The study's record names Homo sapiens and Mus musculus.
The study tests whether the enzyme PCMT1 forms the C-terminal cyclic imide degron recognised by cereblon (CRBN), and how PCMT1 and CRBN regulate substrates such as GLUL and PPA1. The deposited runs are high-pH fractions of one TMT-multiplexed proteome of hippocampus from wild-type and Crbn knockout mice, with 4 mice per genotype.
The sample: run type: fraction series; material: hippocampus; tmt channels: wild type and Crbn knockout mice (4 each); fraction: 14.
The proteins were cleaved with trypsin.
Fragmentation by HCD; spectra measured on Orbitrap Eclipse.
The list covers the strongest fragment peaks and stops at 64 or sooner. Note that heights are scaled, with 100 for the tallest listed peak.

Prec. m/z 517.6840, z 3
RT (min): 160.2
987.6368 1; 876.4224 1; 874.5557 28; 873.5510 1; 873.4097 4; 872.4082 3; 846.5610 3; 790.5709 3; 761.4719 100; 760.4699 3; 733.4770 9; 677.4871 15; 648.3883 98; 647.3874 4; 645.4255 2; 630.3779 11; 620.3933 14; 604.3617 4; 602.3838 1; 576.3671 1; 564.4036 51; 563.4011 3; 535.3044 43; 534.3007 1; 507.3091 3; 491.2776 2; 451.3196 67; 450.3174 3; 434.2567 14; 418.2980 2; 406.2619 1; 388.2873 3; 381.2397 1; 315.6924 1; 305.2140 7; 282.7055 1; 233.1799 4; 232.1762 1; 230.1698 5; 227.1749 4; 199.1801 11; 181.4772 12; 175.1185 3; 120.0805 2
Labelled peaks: 761.4719 b4, 648.3883 b3, 451.3196 y1, 564.4036 y2, 535.3044 b2, 874.5557 b5, 677.4871 y3, 620.3933 a3, 434.2567 b1, 199.1801 int(LL-CO), 630.3779 b3-H2O, 733.4770 a4, 305.2140 tag ion, 227.1749 int(LL), 790.5709 y4, 507.3091 a2, 846.5610 a5, 406.2619 a1, 282.7055 y2^2+, 987.6368 b6
Best match: [TMTpro]-ETLLLLLK[TMTpro]
ID confidence: 0.90
Other contenders: [TMTpro]-ETLILLLK[TMTpro] (0.05)
Modified residues: a TMTpro tag on the N-terminus and a TMTpro tag on K8
Elemental formula: C61[13C]14H133N11[15N]4O18
Calculated monoisotopic mass: 1550.0304 Da
Error: -0.2 ppm
Intensity explained: 88%
Bond coverage: 7 of 7